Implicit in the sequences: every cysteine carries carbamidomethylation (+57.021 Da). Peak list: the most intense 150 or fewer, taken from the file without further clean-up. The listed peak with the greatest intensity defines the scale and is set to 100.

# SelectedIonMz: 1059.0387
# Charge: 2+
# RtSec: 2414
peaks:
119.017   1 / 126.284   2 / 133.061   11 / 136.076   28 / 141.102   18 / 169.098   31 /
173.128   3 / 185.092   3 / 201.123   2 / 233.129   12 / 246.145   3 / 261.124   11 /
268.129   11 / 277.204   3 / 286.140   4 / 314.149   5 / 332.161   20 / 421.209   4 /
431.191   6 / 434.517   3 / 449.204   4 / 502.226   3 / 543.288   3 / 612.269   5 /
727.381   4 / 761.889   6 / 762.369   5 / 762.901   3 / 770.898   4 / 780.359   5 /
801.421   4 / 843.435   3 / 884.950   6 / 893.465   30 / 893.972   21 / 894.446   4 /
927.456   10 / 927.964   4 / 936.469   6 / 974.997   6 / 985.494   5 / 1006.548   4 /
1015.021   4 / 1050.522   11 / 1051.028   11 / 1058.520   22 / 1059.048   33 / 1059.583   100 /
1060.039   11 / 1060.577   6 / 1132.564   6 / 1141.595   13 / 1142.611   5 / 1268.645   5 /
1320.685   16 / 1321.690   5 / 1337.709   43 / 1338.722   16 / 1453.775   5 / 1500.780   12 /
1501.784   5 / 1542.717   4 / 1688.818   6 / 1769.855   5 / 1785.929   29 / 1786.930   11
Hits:
#1 APYPSTYPVRPELQGQSLN, secure, 99%
Chemical formula: C95H145N25O30 | Error: +1.9 ppm | Matched intensity: 63% | Protein match: BAG family molecular chaperone regulator 4 (BAG4, O95429) | Protein positions: 111-129 | Protein's organism: Homo sapiens | Neutral mass: 2116.063 Da | Order not fixed by the main ion series: A1-P2, P4-S5, P8-V9, P11-S17
Peaks accounted for:
- 133.06: y(1) +N
- 246.15: y(2) +L
- 985.49: y(9)
- 1141.60: y(10) +R
- 1337.71: y(12) +PV
- 1500.78: y(13) +Y
- 801.42: y(14) 2+ +T
- 1785.93: y(16) +PS
- 893.47: y(16) 2+
- 975.00: y(17) 2+ +Y
- 169.10: b(2) +AP
- 332.16: b(3) +Y
- 780.36: b(7)
- 1132.56: b(10) +PVR
- 936.47: b(17) 2+
- 1320.69: y(12)-NH3
- 884.95: y(16)-NH3 2+
- 1015.02: y(18)-NH3 2+
- 314.15: b(3)-H2O
- 727.38: b(13)-H2O 2+
- 927.46: b(17)-H2O 2+
- 141.10: a(2)
- 1050.52: precursor-NH3 2+
- 173.13: int SL-CO
- 185.09: int PS
- 201.12: int SL
- 233.13: int PY-CO
- 261.12: int PY
- 268.13: int PST-H2O
- 286.14: int PST
- 449.20: int YPST
- 136.08: Y immonium
- 893.97: y(16) 2+ isotope
- 927.96: b(17)-H2O 2+ isotope
- 1051.03: precursor-NH3 2+ isotope
- 1321.69: y(12)-NH3 isotope
- 1338.72: y(12) isotope
- 1501.78: y(13) isotope
- 1786.93: y(16) isotope

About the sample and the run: The sample material stems from Homo sapiens. Fragmentation used: HCD.